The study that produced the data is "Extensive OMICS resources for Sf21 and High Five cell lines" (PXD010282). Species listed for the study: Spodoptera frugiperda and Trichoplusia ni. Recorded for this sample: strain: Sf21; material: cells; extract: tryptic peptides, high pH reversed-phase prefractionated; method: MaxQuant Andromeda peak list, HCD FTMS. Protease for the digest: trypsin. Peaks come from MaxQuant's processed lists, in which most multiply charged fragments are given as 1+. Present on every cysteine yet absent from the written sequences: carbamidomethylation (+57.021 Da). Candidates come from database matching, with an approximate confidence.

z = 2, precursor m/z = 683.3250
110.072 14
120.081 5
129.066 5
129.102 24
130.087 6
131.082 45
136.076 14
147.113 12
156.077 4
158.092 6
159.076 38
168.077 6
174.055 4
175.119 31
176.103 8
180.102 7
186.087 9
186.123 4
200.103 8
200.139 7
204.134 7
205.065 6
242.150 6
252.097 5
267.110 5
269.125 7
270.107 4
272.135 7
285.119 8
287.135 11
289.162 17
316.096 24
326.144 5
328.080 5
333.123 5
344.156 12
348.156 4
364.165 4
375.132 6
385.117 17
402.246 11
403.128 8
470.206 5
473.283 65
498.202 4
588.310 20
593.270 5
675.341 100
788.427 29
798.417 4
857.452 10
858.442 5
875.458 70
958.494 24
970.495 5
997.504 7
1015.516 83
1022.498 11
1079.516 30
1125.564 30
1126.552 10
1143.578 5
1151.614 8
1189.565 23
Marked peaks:
  175.119 y(1)+
  289.162 y(2)+
  402.246 y(3)+
  473.283 y(4)+
  588.310 y(5)+
  675.341 y(6)+
  788.427 y(7)+
  875.458 y(8)+
  1022.498 y(9)+
  1079.516 y(10)+
  159.076 b(2)+
  287.135 b(3)+
  344.156 b(4)+
  158.092 y(1)-NH3+
  272.135 y(2)-NH3+
  857.452 y(8)-H2O+
  958.494 y(9)-CH4SO+
  1015.516 y(10)-CH4SO+
  1143.578 y(11)-CH4SO+
  1189.565 y(11)-H2O+
  269.125 b(3)-H2O+
  270.107 b(3)-NH3+
  326.144 b(4)-H2O+
  131.082 a(2)+
  186.087 internal QG
  200.103 internal AQ
  205.065 internal GM[Oxidation]
  333.123 internal QGM[Oxidation]
  348.156 internal M[Oxidation]SI
Plausible peptides:
1. SAQGM[Oxidation]SISDALNR | 0.99
Modifications: oxidation on M5
Chemical formula: C53H92N18O22S
Monoisotopic mass: 1364.6354 Da
Mass error: +0.0 ppm
Matched intensity: 70%
Bond coverage: 11 of 12
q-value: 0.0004
Neutral mass: 1364.635 Da